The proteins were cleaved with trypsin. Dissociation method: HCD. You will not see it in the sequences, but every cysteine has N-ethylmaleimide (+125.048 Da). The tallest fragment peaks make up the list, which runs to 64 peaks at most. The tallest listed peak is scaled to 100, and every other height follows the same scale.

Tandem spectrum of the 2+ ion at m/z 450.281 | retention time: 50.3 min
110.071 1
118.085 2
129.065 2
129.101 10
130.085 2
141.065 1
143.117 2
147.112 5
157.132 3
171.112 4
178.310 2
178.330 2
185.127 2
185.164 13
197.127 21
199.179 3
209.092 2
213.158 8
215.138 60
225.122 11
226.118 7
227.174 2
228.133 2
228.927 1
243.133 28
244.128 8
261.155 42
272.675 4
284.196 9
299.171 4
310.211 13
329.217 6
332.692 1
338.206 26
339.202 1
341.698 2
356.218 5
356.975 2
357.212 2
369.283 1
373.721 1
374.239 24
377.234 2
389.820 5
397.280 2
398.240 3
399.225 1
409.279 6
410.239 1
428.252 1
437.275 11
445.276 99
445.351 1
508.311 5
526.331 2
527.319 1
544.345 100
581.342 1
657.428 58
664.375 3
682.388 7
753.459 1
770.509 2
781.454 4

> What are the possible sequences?
Q[+0.9840]LIVAINK 99%

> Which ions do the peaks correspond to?
129.101 = y1-H2O | 130.085 = y1-NH3 | 143.117 = internal VA-CO | 147.112 = y1 | 157.132 = internal AI-CO | 171.112 = internal VA | 185.127 = internal AI | 185.164 = internal IV-CO | 199.179 = internal LI-CO | 213.158 = internal IV | 215.138 = a2 | 225.122 = b2-H2O | 227.174 = internal LI | 228.133 = internal IN | 243.133 = b2 | 244.128 = y2-NH3 | 261.155 = y2 | 272.675 = y5 2+ | 284.196 = internal IVA | 299.171 = internal AIN | 329.217 = y6 2+ | 338.206 = b3-H2O | 356.218 = b3 | 357.212 = y3-NH3 | 374.239 = y3 | 397.280 = internal LIVA | 398.240 = internal VAIN | 428.252 = y4-NH3 | 437.275 = b4-H2O | 445.276 = y4 | 508.311 = b5-H2O | 527.319 = y5-NH3 | 544.345 = y5 | 657.428 = y6 | 770.509 = y7

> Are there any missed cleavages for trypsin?
Zero.